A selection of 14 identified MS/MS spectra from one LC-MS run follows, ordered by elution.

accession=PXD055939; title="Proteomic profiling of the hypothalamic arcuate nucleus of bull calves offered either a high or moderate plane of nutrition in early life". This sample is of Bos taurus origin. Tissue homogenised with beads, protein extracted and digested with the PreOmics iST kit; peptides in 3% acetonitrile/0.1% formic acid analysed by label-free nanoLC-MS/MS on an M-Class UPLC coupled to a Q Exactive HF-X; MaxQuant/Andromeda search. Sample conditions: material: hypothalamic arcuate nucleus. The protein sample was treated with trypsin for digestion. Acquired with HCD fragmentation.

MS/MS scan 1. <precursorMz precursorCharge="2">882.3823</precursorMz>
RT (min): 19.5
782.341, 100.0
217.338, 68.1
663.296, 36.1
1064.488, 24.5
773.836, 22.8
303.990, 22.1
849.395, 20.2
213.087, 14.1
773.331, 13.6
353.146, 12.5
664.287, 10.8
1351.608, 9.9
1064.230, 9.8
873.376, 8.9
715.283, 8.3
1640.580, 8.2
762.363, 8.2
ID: EAPDGTESQSVGTDENK
How sure: 0.90
Formula: C69H110N20O34 | Mass error: +0.4 ppm | Taxon: Bos taurus | Neutral mass: 1762.750 Da
Marked peaks: 213.087 -> int PD, 663.296 -> y6, 762.363 -> y7, 773.331 -> y15-H2O^2, 773.836 -> y15-NH3^2, 782.341 -> y15^2, 849.395 -> y8, 873.376 -> p-H2O^2, 1064.488 -> y10, 1351.608 -> y13

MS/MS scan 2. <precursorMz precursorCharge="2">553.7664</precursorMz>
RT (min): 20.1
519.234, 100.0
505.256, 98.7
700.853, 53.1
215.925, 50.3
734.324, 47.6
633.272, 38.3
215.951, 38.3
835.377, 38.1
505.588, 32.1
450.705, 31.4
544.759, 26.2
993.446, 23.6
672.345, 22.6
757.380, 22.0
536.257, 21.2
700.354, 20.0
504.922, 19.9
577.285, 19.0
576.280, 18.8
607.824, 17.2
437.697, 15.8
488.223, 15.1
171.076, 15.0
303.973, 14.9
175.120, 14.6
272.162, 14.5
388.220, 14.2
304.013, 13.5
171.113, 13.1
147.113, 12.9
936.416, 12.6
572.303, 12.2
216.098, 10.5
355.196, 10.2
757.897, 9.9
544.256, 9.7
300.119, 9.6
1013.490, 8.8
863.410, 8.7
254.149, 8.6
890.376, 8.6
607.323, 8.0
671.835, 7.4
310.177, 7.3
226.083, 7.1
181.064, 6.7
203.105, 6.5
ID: LGTTTNPC(cam)SR
How sure: 0.99
Formula: C43H75N15O17S | Mass error: -0.3 ppm | Taxon: Bos taurus | Neutral mass: 1105.518 Da
Marked peaks: 171.113 -> b2, 175.120 -> y1, 254.149 -> b3-H2O, 272.162 -> b3, 355.196 -> b4-H2O, 488.223 -> y9-H2O^2, 519.234 -> y4, 544.759 -> p-H2O^2, 633.272 -> y5, 734.324 -> y6, 835.377 -> y7, 936.416 -> y8, 993.446 -> y9

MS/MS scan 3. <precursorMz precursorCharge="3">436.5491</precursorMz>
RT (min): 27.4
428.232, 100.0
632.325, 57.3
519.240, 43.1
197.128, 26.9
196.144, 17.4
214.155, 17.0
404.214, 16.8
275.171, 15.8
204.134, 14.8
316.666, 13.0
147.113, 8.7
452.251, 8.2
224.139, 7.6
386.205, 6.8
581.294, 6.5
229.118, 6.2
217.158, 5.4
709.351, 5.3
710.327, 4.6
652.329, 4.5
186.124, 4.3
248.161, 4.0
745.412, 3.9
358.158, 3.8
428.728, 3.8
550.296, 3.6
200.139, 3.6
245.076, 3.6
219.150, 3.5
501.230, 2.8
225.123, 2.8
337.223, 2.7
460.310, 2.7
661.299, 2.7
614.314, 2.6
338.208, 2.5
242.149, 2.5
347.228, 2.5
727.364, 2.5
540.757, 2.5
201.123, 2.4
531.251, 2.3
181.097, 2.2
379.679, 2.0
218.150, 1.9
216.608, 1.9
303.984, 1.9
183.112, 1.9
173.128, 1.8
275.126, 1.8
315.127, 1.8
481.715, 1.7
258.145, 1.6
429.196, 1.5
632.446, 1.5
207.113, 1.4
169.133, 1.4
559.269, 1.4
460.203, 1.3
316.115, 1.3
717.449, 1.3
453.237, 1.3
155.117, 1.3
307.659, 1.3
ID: VFVC(cam)DKPEDAK
How sure: 0.90
Formula: C57H90N14O19S | Mass error: +2.1 ppm | Taxon: Bos taurus | Neutral mass: 1306.625 Da
Marked peaks: 147.113 -> y1, 200.139 -> y2-H2O, 201.123 -> y2-NH3, 218.150 -> y2, 219.150 -> a2, 481.715 -> y8^2, 531.251 -> y9^2, 559.269 -> y5
Likely co-fragmented peptide: HHGQEGSILVTK, 3+, precursor 435.90. Ions: 248.161 -> y2, 275.126 -> b2, 347.228 -> y3, 460.203 -> b4, 460.310 -> y4, 717.449 -> y7

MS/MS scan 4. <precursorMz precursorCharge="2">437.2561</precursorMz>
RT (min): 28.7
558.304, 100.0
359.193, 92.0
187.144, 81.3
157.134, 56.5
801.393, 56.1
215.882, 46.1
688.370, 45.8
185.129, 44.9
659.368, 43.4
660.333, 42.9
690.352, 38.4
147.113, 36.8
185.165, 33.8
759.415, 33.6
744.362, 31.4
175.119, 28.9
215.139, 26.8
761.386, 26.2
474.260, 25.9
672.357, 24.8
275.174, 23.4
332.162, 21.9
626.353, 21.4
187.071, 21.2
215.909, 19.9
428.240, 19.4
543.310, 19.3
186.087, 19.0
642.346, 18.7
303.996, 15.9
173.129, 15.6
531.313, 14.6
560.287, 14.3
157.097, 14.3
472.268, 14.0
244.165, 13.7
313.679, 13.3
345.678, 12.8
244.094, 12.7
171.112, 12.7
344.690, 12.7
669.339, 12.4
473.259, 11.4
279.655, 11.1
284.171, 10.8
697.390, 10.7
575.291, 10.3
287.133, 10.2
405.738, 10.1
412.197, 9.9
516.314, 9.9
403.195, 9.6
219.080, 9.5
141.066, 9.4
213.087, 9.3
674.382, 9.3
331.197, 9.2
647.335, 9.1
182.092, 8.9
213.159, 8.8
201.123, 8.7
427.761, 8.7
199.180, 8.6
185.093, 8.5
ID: TLQSISPK
How sure: 0.99
Formula: C38H68N10O13 | Mass error: +1.0 ppm | Taxon: Bos taurus | Neutral mass: 872.498 Da
Marked peaks: 147.113 -> y1, 187.144 -> a2, 215.139 -> b2, 244.165 -> y2, 331.197 -> y3, 531.313 -> y5, 543.310 -> b5, 642.346 -> y6-NH3, 659.368 -> y6
Likely co-fragmented peptide: LAM(ox)AIPDK, 2+, precursor 437.74. Ions: 185.129 -> b2, 332.162 -> b3, 359.193 -> y3, 690.352 -> y6, 761.386 -> y7

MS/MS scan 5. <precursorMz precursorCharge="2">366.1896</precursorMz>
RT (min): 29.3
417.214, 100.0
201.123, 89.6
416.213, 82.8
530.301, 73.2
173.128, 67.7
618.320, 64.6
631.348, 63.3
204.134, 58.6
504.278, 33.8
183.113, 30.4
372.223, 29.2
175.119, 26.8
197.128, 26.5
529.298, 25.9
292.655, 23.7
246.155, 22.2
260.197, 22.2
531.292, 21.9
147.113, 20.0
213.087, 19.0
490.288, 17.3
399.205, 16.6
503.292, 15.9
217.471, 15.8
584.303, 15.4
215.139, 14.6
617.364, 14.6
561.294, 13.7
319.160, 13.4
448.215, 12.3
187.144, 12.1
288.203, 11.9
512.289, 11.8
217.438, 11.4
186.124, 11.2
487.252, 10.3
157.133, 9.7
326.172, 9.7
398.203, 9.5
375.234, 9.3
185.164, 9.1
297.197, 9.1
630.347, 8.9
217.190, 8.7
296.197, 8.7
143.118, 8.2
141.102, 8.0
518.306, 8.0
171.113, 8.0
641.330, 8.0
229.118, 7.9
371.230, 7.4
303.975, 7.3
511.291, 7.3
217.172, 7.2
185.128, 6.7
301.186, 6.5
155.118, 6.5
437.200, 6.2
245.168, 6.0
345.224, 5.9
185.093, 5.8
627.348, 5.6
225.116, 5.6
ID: FPDPAGK
How sure: 0.90
Formula: C34H50N8O10 | Mass error: -0.5 ppm | Taxon: Bos taurus | Neutral mass: 730.365 Da
Marked peaks: 147.113 -> y1, 186.124 -> y2-H2O, 204.134 -> y2, 292.655 -> y6^2, 372.223 -> y4, 487.252 -> y5, 584.303 -> y6

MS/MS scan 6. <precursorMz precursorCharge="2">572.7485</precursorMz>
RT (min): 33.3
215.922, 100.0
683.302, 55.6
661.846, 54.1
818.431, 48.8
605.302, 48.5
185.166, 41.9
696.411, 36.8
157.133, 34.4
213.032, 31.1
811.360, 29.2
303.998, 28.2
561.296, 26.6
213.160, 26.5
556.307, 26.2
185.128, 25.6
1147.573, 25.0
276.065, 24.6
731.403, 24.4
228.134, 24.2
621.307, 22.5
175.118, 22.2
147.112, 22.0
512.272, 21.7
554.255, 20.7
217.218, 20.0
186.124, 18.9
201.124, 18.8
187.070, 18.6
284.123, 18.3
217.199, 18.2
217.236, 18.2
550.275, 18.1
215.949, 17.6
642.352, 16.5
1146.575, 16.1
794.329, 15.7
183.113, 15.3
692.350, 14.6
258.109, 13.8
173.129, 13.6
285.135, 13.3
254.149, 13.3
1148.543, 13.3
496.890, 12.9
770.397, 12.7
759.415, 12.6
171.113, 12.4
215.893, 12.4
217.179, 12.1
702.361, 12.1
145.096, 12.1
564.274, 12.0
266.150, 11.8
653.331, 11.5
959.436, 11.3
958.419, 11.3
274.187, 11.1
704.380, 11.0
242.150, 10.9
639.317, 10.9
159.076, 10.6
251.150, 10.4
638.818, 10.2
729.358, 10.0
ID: DAFQEEYSR
How sure: 0.90
Formula: C49H69N13O19 | Mass error: -0.7 ppm | Taxon: Bos taurus | Neutral mass: 1143.482 Da
Marked peaks: 159.076 -> a2, 175.118 -> y1, 187.070 -> b2, 554.255 -> y4, 683.302 -> y5, 794.329 -> y6-NH3, 811.360 -> y6, 958.419 -> y7

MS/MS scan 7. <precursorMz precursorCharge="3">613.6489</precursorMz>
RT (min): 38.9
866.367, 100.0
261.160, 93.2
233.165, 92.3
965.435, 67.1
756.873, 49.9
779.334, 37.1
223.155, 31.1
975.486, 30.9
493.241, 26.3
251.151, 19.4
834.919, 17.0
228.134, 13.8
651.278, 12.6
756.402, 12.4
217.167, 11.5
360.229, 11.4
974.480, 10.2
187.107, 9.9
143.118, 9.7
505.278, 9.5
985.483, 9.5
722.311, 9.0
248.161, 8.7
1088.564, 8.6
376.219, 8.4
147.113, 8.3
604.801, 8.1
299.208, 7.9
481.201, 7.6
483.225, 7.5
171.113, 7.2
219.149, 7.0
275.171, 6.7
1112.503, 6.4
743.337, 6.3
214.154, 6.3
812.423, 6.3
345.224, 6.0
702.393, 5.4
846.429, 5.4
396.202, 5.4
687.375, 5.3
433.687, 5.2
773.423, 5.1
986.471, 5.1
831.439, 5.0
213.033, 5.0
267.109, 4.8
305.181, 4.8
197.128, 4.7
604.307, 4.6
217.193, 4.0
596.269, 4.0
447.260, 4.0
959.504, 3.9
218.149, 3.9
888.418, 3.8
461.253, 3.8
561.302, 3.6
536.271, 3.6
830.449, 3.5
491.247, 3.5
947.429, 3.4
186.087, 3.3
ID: AVGVPSREPDAAQTDGLR
How sure: 0.90
Formula: C76H127N25O28 | Mass error: -1.8 ppm | Taxon: Bos taurus | Neutral mass: 1837.925 Da
Marked peaks: 143.118 -> a2, 171.113 -> b2, 228.134 -> b3, 345.224 -> y3, 561.302 -> y5, 756.873 -> y14^2, 831.439 -> y8, 834.919 -> y16^2
Likely co-fragmented peptide: LFVSGAC(cam)DASAK, 2+, precursor 613.30. Ions: 147.113 -> y1, 218.149 -> y2, 261.160 -> b2, 305.181 -> y3, 360.229 -> b3, 376.219 -> y4, 447.260 -> b4, 491.247 -> y5, 651.278 -> y6, 722.311 -> y7, 779.334 -> y8, 866.367 -> y9, 965.435 -> y10, 1112.503 -> y11

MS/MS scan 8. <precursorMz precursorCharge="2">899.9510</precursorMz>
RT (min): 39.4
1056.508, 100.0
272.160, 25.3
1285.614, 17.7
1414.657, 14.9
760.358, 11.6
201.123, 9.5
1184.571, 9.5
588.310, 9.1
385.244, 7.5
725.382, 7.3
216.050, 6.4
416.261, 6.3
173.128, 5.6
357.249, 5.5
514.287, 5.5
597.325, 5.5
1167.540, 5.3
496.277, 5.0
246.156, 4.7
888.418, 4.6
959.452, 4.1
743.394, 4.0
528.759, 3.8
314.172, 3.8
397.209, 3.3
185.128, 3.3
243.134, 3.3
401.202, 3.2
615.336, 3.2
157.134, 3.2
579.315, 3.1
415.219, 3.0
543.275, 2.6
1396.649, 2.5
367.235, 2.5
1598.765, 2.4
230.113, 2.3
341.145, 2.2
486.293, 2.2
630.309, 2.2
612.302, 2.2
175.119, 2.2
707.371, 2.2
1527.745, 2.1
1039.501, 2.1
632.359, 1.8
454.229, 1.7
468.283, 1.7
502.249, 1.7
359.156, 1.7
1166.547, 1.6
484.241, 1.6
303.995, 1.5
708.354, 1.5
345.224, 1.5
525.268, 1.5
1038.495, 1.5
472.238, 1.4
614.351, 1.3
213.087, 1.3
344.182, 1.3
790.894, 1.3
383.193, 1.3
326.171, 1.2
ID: TVAIETQPAQGDGDAVAR
How sure: 0.99
Formula: C74H123N23O29 | Mass error: +1.0 ppm | Taxon: Bos taurus | Neutral mass: 1797.887 Da
Marked peaks: 157.134 -> int AI-CO, 173.128 -> a2, 175.119 -> y1, 185.128 -> int AI, 201.123 -> b2, 230.113 -> int TQ, 243.134 -> int IE, 246.156 -> y2, 272.160 -> b3, 314.172 -> int AIE, 326.171 -> int IET-H2O, 341.145 -> int ETQ-H2O, 344.182 -> int IET, 345.224 -> y3, 357.249 -> a4, 359.156 -> int ETQ, 367.235 -> b4-H2O, 385.244 -> b4, 415.219 -> int AIET, 416.261 -> y4, 472.238 -> int IETQ, 486.293 -> a5, 496.277 -> b5-H2O, 514.287 -> b5, 528.759 -> y11^2, 588.310 -> y6, 597.325 -> b6-H2O, 615.336 -> b6, 725.382 -> b7-H2O, 743.394 -> b7, 760.358 -> y8, 790.894 -> y16-H2O^2, 888.418 -> y9, 959.452 -> y10, 1038.495 -> y11-H2O, 1056.508 -> y11, 1166.547 -> y12-H2O, 1167.540 -> y12-NH3, 1184.571 -> y12, 1285.614 -> y13, 1396.649 -> y14-H2O, 1414.657 -> y14, 1527.745 -> y15, 1598.765 -> y16

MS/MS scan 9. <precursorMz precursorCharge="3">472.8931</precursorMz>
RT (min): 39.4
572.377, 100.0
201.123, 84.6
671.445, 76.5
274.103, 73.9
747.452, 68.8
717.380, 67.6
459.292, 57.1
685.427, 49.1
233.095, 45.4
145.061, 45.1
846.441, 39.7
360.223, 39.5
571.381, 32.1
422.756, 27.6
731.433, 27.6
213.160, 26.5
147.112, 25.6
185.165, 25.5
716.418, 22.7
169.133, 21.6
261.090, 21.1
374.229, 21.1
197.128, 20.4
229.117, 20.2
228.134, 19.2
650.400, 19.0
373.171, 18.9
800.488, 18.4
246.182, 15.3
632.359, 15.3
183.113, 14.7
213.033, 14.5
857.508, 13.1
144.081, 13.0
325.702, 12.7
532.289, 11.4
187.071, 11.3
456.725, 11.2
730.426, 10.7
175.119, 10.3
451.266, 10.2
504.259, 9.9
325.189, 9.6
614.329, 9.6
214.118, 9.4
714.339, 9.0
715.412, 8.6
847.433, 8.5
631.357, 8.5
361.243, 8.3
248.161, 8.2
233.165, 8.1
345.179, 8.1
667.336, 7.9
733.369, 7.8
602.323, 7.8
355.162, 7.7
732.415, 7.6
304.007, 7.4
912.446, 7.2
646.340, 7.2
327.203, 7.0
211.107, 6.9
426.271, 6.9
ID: IFEDPTDSDLHK
How sure: 0.90
Formula: C62H93N15O23 | Mass error: +0.4 ppm | Taxon: Bos taurus | Neutral mass: 1415.657 Da
Marked peaks: 147.112 -> y1, 233.165 -> a2, 456.725 -> y8^2, 714.339 -> y6, 912.446 -> y8
Likely co-fragmented peptide: SGEVLVNVK, 2+, precursor 472.77. Ions: 145.061 -> b2, 246.182 -> y2, 274.103 -> b3, 360.223 -> y3, 373.171 -> b4, 459.292 -> y4, 572.377 -> y5, 671.445 -> y6, 800.488 -> y7, 857.508 -> y8

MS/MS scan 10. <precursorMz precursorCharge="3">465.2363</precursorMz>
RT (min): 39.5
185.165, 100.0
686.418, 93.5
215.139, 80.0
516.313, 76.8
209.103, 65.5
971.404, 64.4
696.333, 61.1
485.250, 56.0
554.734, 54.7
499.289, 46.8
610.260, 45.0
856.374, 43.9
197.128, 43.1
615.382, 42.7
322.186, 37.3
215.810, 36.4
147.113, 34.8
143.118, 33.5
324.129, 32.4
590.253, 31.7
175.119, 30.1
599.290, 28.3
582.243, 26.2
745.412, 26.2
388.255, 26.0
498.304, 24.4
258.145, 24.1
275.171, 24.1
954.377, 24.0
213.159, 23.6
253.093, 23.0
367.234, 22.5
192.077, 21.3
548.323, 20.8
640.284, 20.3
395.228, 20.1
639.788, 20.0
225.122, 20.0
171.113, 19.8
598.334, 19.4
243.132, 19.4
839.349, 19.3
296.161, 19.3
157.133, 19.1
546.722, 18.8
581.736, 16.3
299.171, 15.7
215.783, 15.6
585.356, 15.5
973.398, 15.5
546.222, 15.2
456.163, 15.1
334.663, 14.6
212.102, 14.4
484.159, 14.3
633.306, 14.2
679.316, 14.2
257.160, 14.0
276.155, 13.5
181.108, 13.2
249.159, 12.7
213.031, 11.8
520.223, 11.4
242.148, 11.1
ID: QREIAYLEDEK
How sure: 0.90
Formula: C60H96N16O22 | Mass error: -1.0 ppm | Taxon: Bos taurus | Neutral mass: 1392.687 Da
Marked peaks: 147.113 -> y1, 258.145 -> y2-H2O, 276.155 -> y2, 520.223 -> y4, 598.334 -> b5, 633.306 -> y5
Likely co-fragmented peptide: LVAHDC(cam)PNYFR, 3+, precursor 464.56. Ions: 175.119 -> y1, 213.159 -> b2, 322.186 -> y2, 485.250 -> y3, 599.290 -> y4, 856.374 -> y6, 971.404 -> y7

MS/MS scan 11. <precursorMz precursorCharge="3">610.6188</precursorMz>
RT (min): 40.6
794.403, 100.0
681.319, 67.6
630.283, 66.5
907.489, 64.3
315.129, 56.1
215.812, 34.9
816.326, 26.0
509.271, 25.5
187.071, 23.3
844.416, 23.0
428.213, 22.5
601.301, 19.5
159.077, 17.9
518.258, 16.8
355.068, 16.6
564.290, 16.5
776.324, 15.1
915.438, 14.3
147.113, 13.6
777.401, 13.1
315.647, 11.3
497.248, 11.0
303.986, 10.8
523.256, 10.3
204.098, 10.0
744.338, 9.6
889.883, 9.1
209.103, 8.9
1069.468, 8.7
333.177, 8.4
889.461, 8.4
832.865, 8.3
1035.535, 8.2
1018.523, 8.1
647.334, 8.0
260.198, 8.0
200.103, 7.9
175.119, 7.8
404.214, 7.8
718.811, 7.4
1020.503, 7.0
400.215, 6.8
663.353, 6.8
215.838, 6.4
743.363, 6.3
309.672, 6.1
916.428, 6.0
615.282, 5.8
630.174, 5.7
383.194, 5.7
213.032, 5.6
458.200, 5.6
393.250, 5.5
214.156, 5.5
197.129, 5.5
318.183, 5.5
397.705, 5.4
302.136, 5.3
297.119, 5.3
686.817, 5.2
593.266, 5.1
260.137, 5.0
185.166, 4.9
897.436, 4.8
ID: AHFGSSDNVATIPNEDR
How sure: 0.90
Formula: C76H116N24O29 | Mass error: +0.3 ppm | Taxon: Bos taurus | Neutral mass: 1828.835 Da
Marked peaks: 175.119 -> y1, 209.103 -> b2, 315.647 -> y5^2, 458.200 -> b9^2, 630.283 -> y5, 743.363 -> y6, 816.326 -> b8, 844.416 -> y7, 897.436 -> y8-H2O, 915.438 -> y8, 1069.468 -> b11-H2O

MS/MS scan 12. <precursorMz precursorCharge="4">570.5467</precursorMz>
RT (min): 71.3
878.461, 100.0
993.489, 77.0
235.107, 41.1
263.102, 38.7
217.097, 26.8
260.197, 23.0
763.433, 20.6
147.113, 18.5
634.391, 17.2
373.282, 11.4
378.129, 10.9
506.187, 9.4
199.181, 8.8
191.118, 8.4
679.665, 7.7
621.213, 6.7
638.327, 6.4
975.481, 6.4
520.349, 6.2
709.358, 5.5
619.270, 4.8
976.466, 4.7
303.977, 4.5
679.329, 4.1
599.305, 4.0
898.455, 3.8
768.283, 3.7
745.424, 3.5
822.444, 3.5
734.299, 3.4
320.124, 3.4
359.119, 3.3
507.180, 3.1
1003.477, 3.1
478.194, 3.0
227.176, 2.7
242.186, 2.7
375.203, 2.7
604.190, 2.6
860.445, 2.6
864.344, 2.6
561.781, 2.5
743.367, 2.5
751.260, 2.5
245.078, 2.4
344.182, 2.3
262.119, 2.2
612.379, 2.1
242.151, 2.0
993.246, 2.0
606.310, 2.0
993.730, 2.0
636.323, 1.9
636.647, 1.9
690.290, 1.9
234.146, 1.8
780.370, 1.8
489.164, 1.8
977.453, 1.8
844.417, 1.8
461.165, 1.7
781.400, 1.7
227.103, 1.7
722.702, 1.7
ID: ILQEPHFQSLLETHDSVASK
How sure: 0.90
Formula: C101H159N27O33 | Mass error: -0.7 ppm | Taxon: Bos taurus | Neutral mass: 2278.158 Da
Marked peaks: 147.113 -> y1, 199.181 -> a2, 227.176 -> b2, 234.146 -> y2, 599.305 -> y16^3, 606.310 -> y6, 722.702 -> y19^3, 743.367 -> y7, 781.400 -> y14^2, 844.417 -> y8, 898.455 -> y16^2
Likely co-fragmented peptide: FDDENFILK, 2+, precursor 570.78. Ions: 260.197 -> y2, 263.102 -> b2, 373.282 -> y3, 378.129 -> b3, 520.349 -> y4, 621.213 -> b5, 634.391 -> y5, 763.433 -> y6, 768.283 -> b6, 878.461 -> y7, 993.489 -> y8

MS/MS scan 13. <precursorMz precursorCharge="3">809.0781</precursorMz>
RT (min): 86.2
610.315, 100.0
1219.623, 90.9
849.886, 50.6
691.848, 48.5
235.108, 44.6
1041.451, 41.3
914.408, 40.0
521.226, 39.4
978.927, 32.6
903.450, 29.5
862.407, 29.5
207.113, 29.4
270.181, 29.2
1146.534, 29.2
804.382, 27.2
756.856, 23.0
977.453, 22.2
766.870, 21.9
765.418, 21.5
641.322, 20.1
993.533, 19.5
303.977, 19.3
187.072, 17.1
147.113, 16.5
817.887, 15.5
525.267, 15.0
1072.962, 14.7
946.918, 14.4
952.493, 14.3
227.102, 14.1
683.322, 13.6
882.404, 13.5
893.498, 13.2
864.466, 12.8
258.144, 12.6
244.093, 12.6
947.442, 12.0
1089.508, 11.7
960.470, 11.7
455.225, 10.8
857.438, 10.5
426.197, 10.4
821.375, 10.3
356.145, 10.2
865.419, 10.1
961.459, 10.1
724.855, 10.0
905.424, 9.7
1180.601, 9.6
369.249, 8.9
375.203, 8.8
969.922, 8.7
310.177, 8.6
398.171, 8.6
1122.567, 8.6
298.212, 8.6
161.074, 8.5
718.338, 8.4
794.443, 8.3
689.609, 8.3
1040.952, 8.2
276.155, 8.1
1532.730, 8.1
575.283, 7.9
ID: GVIVPAQEVPPPTVPM(ox)DYSWAR
How sure: 0.90
Formula: C111H169N27O32S | Mass error: -0.9 ppm | Taxon: Bos taurus | Neutral mass: 2424.212 Da
Marked peaks: 270.181 -> b3, 369.249 -> b4, 521.226 -> y8^2, 718.338 -> y12^2, 766.870 -> y13^2, 794.443 -> b8, 893.498 -> b9, 977.453 -> y8-CH4SO, 1041.451 -> y8, 1532.730 -> y13
Likely co-fragmented peptide: AFVHWYVGEGMEEGEFSEAREDM(ox)AALEK, 4+, precursor 809.11. Ions: 147.113 -> y1, 276.155 -> y2, 641.322 -> b5, 804.382 -> b6, 903.450 -> b7, 960.470 -> b8, 1089.508 -> b9, 1146.534 -> b10

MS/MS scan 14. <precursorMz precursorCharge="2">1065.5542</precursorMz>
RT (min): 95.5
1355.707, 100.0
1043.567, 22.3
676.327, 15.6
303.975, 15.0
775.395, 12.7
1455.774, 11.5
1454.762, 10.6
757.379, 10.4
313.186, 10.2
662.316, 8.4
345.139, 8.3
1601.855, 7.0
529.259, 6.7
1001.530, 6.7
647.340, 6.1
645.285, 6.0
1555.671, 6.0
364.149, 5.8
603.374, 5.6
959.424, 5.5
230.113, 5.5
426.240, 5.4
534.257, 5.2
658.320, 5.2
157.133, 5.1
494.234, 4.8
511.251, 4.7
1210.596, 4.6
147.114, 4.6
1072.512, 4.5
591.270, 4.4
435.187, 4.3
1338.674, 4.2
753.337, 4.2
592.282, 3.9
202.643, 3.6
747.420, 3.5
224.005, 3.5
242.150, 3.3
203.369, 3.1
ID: AIQTDFVPSQPDLDTILEK
How sure: 0.90
Formula: C95H152N22O33 | Mass error: +2.2 ppm | Taxon: Bos taurus | Neutral mass: 2129.094 Da
Marked peaks: 147.114 -> y1, 157.133 -> a2, 230.113 -> int QT, 242.150 -> int IQ, 313.186 -> b3, 345.139 -> int QTD, 364.149 -> int TDF, 511.251 -> b5-H2O, 529.259 -> b5, 603.374 -> y5, 658.320 -> b6-H2O, 676.327 -> b6, 757.379 -> b7-H2O, 775.395 -> b7, 1043.567 -> y9, 1338.674 -> y12-NH3, 1355.707 -> y12, 1454.762 -> y13, 1455.774 -> y13 M+1, 1601.855 -> y14